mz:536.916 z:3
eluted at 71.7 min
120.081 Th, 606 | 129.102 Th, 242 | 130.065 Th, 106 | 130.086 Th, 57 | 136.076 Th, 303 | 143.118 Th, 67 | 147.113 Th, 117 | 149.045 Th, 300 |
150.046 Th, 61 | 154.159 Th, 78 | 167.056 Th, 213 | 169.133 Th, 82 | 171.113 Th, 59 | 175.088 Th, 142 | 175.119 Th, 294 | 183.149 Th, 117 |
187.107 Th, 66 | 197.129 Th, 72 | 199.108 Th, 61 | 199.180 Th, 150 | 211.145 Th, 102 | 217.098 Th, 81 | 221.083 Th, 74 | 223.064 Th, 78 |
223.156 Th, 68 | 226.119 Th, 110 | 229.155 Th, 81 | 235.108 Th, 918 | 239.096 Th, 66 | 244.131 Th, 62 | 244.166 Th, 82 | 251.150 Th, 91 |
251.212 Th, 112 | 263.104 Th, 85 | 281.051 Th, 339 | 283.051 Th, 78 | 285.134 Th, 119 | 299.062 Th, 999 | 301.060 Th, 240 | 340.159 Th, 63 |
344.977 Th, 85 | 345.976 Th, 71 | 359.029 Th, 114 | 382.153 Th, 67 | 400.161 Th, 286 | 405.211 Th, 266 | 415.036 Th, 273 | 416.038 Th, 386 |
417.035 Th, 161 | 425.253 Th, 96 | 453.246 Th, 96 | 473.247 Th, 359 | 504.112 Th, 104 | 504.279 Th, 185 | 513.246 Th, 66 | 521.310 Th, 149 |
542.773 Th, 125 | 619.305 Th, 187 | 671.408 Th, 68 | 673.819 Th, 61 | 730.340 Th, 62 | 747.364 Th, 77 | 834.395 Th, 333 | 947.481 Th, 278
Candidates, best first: {"DFN(deam)FHLSQDVTER": "95%"}
Modified residues: deamidation on N3
Molecular formula: C70H101N19O25
Share of listed intensity explained: 35%
Bond coverage: 9 of 12
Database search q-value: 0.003
Observed mass: 1607.726 Da
Fragment assignments:
120.081 Th, 606 [imm(F)] | 129.102 Th, 242 [unassigned] | 130.065 Th, 106 [unassigned] | 130.086 Th, 57 [unassigned] | 136.076 Th, 303 [unassigned] | 143.118 Th, 67 [unassigned] | 147.113 Th, 117 [unassigned] | 149.045 Th, 300 [unassigned] |
150.046 Th, 61 [unassigned] | 154.159 Th, 78 [unassigned] | 167.056 Th, 213 [unassigned] | 169.133 Th, 82 [unassigned] | 171.113 Th, 59 [unassigned] | 175.088 Th, 142 [unassigned] | 175.119 Th, 294 [y1] | 183.149 Th, 117 [unassigned] |
187.107 Th, 66 [unassigned] | 197.129 Th, 72 [unassigned] | 199.108 Th, 61 [unassigned] | 199.180 Th, 150 [unassigned] | 211.145 Th, 102 [unassigned] | 217.098 Th, 81 [unassigned] | 221.083 Th, 74 [unassigned] | 223.064 Th, 78 [unassigned] |
223.156 Th, 68 [unassigned] | 226.119 Th, 110 [unassigned] | 229.155 Th, 81 [unassigned] | 235.108 Th, 918 [a2] | 239.096 Th, 66 [unassigned] | 244.131 Th, 62 [y4-NH3++] | 244.166 Th, 82 [unassigned] | 251.150 Th, 91 [unassigned] |
251.212 Th, 112 [unassigned] | 263.104 Th, 85 [b2] | 281.051 Th, 339 [unassigned] | 283.051 Th, 78 [unassigned] | 285.134 Th, 119 [unassigned] | 299.062 Th, 999 [unassigned] | 301.060 Th, 240 [unassigned] | 340.159 Th, 63 [unassigned] |
344.977 Th, 85 [unassigned] | 345.976 Th, 71 [unassigned] | 359.029 Th, 114 [unassigned] | 382.153 Th, 67 [unassigned] | 400.161 Th, 286 [N(deam)FH internal] | 405.211 Th, 266 [y3] | 415.036 Th, 273 [unassigned] | 416.038 Th, 386 [unassigned] |
417.035 Th, 161 [unassigned] | 425.253 Th, 96 [unassigned] | 453.246 Th, 96 [unassigned] | 473.247 Th, 359 [unassigned] | 504.112 Th, 104 [unassigned] | 504.279 Th, 185 [y4] | 513.246 Th, 66 [N(deam)FHL internal] | 521.310 Th, 149 [unassigned] |
542.773 Th, 125 [y9++] | 619.305 Th, 187 [y5] | 671.408 Th, 68 [unassigned] | 673.819 Th, 61 [y11++] | 730.340 Th, 62 [y6-NH3] | 747.364 Th, 77 [y6] | 834.395 Th, 333 [y7] | 947.481 Th, 278 [y8]

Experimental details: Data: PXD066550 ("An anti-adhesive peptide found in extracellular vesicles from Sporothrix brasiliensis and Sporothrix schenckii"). The material is from Sporothrix sp. The protease here was trypsin. Spectra from Orbitrap Exploris 480, fragmentation method HCD.